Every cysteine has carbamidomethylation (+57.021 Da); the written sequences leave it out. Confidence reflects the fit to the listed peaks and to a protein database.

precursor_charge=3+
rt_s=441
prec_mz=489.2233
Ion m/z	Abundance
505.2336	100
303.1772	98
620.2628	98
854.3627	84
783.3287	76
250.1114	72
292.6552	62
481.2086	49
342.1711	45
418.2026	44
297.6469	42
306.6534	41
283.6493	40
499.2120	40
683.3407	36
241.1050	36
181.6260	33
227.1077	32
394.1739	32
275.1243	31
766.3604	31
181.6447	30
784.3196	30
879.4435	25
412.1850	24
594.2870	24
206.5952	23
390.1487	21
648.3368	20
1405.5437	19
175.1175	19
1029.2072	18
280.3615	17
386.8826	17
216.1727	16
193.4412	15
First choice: HHHSIAYDSN(+0.98)GAR, probability 99%
Elemental formula: C61H88N22O21; Monoisotopic mass: 1464.6494 Da; Precursor mass error: -0.9 ppm; Matched intensity: 67%; Species: Saccharomyces cerevisiae
Interpreted peaks: 505.2336 [y5]; 303.1772 [y3]; 620.2628 [y6]; 854.3627 [y8]; 783.3287 [y7]; 250.1114 [b4 2+]; 342.1711 [b6 2+]; 418.2026 [y4]; 297.6469 [b5-H2O 2+]; 306.6534 [b5 2+]; 499.2120 [b4]; 683.3407 [b6]; 241.1050 [b4-H2O 2+]; 394.1739 [b3-H2O]; 275.1243 [b2]; 412.1850 [b3]; 594.2870 [b5-H2O]; 206.5952 [b3 2+]; 175.1175 [y1]

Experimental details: Organism(s): Saccharomyces cerevisiae. Recorded for this sample: strain: BY4741; material: isolated vacuoles; genotype: vps35 deletion; time: stationary phase. The proteins had been digested by trypsin. Spectra were recorded on Orbitrap Eclipse using HCD fragmentation.